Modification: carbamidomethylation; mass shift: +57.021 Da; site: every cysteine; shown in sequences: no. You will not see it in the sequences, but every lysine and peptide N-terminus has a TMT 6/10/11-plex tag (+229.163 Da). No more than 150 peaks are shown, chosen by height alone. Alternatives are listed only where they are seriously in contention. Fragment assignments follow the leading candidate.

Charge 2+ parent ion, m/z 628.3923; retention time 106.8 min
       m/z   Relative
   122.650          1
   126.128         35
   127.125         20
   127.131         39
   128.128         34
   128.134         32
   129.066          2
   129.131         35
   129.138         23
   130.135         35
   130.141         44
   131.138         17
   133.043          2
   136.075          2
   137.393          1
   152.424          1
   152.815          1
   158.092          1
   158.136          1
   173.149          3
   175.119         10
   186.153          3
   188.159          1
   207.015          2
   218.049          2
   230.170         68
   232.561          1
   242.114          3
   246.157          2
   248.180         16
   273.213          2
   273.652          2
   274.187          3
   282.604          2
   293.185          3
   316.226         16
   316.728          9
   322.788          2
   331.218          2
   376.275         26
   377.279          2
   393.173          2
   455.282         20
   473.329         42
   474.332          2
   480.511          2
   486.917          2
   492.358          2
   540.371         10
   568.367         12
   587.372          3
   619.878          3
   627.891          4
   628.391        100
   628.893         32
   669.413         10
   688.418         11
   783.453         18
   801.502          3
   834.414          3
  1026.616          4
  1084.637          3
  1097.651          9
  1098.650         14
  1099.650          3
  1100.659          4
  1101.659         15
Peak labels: 376.28: y(1), 473.33: y(2), 587.37: y(3), 688.42: y(4), 801.50: y(5), 455.28: b(2), 568.37: b(3), 669.41: b(4), 783.45: b(5), 540.37: a(3), 619.88: parent-NH3++, 628.39: parent++, 230.17: tag ion, 126.13: reporter, 127.13: reporter, 127.13: reporter, 128.13: reporter, 128.13: reporter, 129.13: reporter, 129.14: reporter, 130.14: reporter, 130.14: reporter, 131.14: reporter, 377.28: y(1) iso1, 474.33: y(2) iso1, 628.89: parent++ iso1
Call: PQITNPK [near certain, 98%]
PTMs: only the fixed ones | Error: -0.1 ppm | Source protein: WW domain-binding protein 11 (WBP11, Q9Y2W2) | Stretches of unproven order: P1-Q2

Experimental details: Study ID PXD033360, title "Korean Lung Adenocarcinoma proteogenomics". Biological source: Homo sapiens. Experimental condition: material: lung tissue; clinical group: never-smoker lung adenocarcinoma without EGFR or ALK alteration; extract: tryptic peptides, high-pH reversed-phase fraction, global proteome; fraction: 11. The protease used was trypsin. Spectra were recorded on Q Exactive using HCD fragmentation.